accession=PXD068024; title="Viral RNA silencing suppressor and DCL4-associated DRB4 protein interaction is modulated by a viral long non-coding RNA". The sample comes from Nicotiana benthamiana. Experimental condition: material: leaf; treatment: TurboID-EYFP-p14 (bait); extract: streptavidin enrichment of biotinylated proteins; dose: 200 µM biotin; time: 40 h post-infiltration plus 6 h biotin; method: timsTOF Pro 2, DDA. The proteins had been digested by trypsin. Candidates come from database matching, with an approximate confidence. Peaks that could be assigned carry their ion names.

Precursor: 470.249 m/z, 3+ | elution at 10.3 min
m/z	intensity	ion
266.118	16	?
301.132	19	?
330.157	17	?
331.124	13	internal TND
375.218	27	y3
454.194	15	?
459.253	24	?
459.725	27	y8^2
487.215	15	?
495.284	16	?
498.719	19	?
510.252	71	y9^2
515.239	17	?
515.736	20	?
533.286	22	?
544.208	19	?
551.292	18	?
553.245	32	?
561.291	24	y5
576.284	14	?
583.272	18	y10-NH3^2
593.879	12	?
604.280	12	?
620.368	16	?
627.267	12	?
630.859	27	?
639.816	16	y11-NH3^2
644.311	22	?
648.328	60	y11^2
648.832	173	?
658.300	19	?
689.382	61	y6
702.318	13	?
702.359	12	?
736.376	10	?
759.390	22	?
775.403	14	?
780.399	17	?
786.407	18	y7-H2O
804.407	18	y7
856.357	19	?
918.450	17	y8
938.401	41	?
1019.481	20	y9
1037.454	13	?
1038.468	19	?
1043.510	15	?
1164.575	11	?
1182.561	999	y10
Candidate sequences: {"LIYTNDKGEEVK": "almost certain, 99%"}
Modifications: none; Theoretical neutral mass: 1407.7246 Da; Matched intensity: 64%